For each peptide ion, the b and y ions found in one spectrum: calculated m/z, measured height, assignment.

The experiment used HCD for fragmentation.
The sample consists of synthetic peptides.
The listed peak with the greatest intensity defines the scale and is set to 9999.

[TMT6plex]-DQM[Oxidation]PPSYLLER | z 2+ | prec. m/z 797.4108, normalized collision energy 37
175.119 : 8197 <y1>
304.162 : 700 <y2>
345.197 : 8300 <b1>
417.246 : 500 <y3>
473.256 : 7499 <b2>
487.769 : 400 <y8++>
530.330 : 1400 <y4>
620.291 : 3300 <b3>
693.393 : 700 <y5>
717.344 : 200 <b4>
780.425 : 700 <y6>
877.478 : 1899 <y7>
901.429 : 400 <b6>
974.531 : 9999 <y8>
1064.492 : 700 <b7>
1121.566 : 300 <y9>
1177.576 : 300 <b8>
1249.625 : 400 <y10>

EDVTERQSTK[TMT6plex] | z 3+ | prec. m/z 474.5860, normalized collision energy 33
245.077 : 900 <b2>
376.276 : 1400 <y1>
424.761 : 1899 <y5++>
477.323 : 1200 <y2>
489.283 : 3501 <y6++>
539.806 : 9999 <y7++>
564.355 : 700 <y3>
589.341 : 3200 <y8++>
646.854 : 1300 <y9++>
692.414 : 300 <y4>
730.337 : 100 <b6>

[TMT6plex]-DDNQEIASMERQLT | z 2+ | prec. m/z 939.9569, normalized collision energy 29
120.066 : 100 <y1>
233.150 : 200 <y2>
345.197 : 3798 <b1>
361.208 : 200 <y3>
460.224 : 9701 <b2>
517.309 : 2900 <y4>
574.267 : 1600 <b3>
646.352 : 500 <y5>
702.326 : 1500 <b4>
759.856 : 5000 <b11++>
777.392 : 700 <y6>
823.886 : 4399 <b12++>
831.368 : 4299 <b5>
864.424 : 1899 <y7>
880.428 : 9999 <b13++>
935.461 : 3000 <y8>
944.452 : 4099 <b6>
1015.489 : 3000 <b7>
1048.546 : 2600 <y9>
1102.521 : 1000 <b8>
1177.588 : 1100 <y10>
1233.562 : 800 <b9>
1305.647 : 600 <y11>
1362.604 : 1400 <b10>
1419.690 : 3798 <y12>
1518.706 : 200 <b11>
1534.717 : 1700 <y13>

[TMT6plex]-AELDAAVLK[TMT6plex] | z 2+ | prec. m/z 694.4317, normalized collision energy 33
301.207 : 2900 <b1>
376.276 : 5600 <y1>
430.250 : 5097 <b2>
489.360 : 4899 <y2>
543.334 : 1999 <b3>
588.428 : 2500 <y3>
658.361 : 9999 <b4>
659.465 : 2099 <y4>
729.398 : 3300 <b5>
730.502 : 7299 <y5>
800.435 : 5400 <b6>
845.529 : 2900 <y6>
899.504 : 5297 <b7>
958.613 : 2700 <y7>
1012.588 : 2900 <b8>
1087.656 : 2099 <y8>

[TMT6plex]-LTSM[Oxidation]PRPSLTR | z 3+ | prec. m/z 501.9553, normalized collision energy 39
175.119 : 8808 <y1>
276.167 : 476 <y2>
287.171 : 1071 <y5++>
343.254 : 1786 <b1>
389.251 : 714 <y3>
413.748 : 2500 <y7++>
444.302 : 1666 <b2>
476.283 : 1428 <y4>
530.782 : 119 <y9++>
531.334 : 4047 <b3>
558.308 : 714 <b8++>
573.336 : 9999 <y5>
581.306 : 238 <y10++>
614.850 : 595 <b9++>
665.374 : 476 <b10++>
678.369 : 833 <b4>
826.489 : 119 <y7>

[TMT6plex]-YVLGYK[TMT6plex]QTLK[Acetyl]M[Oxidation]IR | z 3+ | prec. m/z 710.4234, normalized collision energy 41
175.119 : 6699 <y1>
288.203 : 1700 <y2>
393.234 : 9999 <b1>
492.302 : 6699 <b2>
591.868 : 2400 <b6++>
605.386 : 3401 <b3>
655.897 : 2300 <b7++>
662.407 : 2600 <b4>
706.421 : 4299 <b8++>
762.963 : 2500 <b9++>
819.476 : 400 <y6>
825.471 : 1300 <b5>
848.016 : 1700 <b10++>

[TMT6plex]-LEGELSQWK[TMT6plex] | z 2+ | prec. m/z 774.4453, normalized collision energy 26
343.254 : 8100 <b1>
376.276 : 8700 <y1>
472.297 : 9999 <b2>
529.318 : 1600 <b3>
562.355 : 7597 <y2>
658.361 : 7900 <b4>
690.414 : 3300 <y3>
771.445 : 6000 <b5>
777.446 : 7797 <y4>
858.477 : 3701 <b6>
890.530 : 5898 <y5>
986.536 : 7001 <b7>
1019.572 : 1300 <y6>
1076.594 : 9301 <y7>
1172.615 : 4099 <b8>
1205.636 : 8500 <y8>

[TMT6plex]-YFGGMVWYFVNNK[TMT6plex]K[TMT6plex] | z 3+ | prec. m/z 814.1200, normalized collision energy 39
367.270 : 1000 <y2++>
376.276 : 9398 <y1>
393.234 : 6201 <b1>
424.292 : 800 <y3++>
481.313 : 2500 <y4++>
530.848 : 2500 <y5++>
540.302 : 2300 <b2>
597.323 : 1700 <b3>
604.382 : 2500 <y6++>
654.345 : 3401 <b4>
685.913 : 1600 <y7++>
733.534 : 2099 <y2>
778.953 : 1999 <y8++>
785.385 : 7499 <b5>
828.487 : 1100 <y9++>
847.577 : 1400 <y3>
884.454 : 9999 <b6>
951.029 : 1000 <y12++>
961.620 : 4599 <y4>
1024.563 : 1000 <y13++>
1060.688 : 2099 <y5>
1070.533 : 3701 <b7>
1207.756 : 1800 <y6>
1370.820 : 900 <y7>

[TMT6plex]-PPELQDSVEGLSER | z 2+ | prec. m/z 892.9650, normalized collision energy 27
175.119 : 6664 <y1>
553.318 : 3332 <b3>
561.299 : 6664 <y5>
876.442 : 9999 <y8>
909.488 : 6664 <b6>

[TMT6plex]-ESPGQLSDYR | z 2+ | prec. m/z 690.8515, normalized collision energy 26
175.119 : 600 <y1>
338.182 : 9999 <y2>
359.213 : 800 <b1>
446.245 : 900 <b2>
728.378 : 400 <b5>
841.462 : 300 <b6>
928.494 : 100 <b7>
935.458 : 500 <y8>
1022.490 : 500 <y9>
1043.521 : 5497 <b8>
1206.584 : 300 <b9>

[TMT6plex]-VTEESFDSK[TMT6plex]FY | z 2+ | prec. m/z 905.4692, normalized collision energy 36
329.239 : 9501 <b1>
430.286 : 3701 <b2>
559.329 : 5097 <b3>
686.407 : 2199 <y3>
688.371 : 4799 <b4>
741.398 : 3401 <b9++>
773.440 : 9999 <y4>
775.404 : 3200 <b5>
814.932 : 1300 <b10++>
888.466 : 1999 <y5>
922.472 : 1200 <b6>
1035.535 : 1100 <y6>
1037.499 : 7499 <b7>
1122.567 : 2400 <y7>
1124.531 : 1600 <b8>
1251.609 : 1200 <y8>
1380.652 : 1000 <y9>
1481.700 : 2500 <y10>

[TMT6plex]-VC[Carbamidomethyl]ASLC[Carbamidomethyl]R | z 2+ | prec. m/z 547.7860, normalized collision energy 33
175.119 : 9999 <y1>
329.239 : 5600 <b1>
335.150 : 500 <y2>
489.269 : 1500 <b2>
535.266 : 1000 <y4>
560.306 : 2400 <b3>
606.303 : 1400 <y5>
647.338 : 6000 <b4>
760.422 : 7299 <b5>
766.333 : 6899 <y6>
920.453 : 3899 <b6>